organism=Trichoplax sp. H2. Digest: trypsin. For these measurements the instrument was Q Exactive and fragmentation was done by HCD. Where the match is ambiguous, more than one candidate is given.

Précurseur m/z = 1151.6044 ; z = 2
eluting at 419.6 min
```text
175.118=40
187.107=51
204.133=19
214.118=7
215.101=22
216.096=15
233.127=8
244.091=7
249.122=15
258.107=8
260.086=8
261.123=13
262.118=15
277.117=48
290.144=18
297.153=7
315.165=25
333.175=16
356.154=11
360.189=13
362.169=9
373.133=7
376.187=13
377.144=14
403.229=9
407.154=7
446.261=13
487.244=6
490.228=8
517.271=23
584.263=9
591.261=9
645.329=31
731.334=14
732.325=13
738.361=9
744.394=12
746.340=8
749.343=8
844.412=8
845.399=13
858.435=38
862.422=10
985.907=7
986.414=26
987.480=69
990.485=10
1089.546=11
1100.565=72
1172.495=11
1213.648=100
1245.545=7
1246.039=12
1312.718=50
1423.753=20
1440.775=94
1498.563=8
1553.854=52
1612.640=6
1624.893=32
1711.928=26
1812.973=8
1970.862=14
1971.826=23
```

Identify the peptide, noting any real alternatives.
FEVNTSAIQVLIENVQNLDR
Estimated confidence: 0.99
Alternatives: nothing close

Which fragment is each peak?
175.118 y1
214.118 internal-VN
216.096 internal-NT
244.091 internal-EN
249.122 a2
277.117 b2
290.144 y2
297.153 internal-VNT-H2O
315.165 internal-VNT
376.187 b3
403.229 y3
490.228 b4
517.271 y4
645.329 y5
731.334 b7-H2O
744.394 y6
749.343 b7
844.412 b8-H2O
845.399 b8-NH3
858.435 y7
862.422 b8
987.480 y8
990.485 b9
1089.546 b10
1100.565 y9
1213.648 y10
1312.718 y11
1423.753 y12-NH3
1440.775 y12
1553.854 y13
1624.893 y14
1711.928 y15
1812.973 y16

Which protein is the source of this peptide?
Clathrin heavy chain (TRIADDRAFT_51044, B3SAN9, Trichoplax adhaerens), residues 1077 to 1096.

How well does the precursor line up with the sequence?
The mass error is -1.0 ppm, as the calculated m/z is 1151.6055.

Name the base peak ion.
The ion y10 gives the peak at m/z 1213.648; it corresponds to the last 10 residues (LIENVQNLDR), charge 1+.

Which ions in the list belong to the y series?
y1, y2, y3, y4, y5, y6, y7, y8, y9, y10, y11, y12, y13, y14, y15 and y16.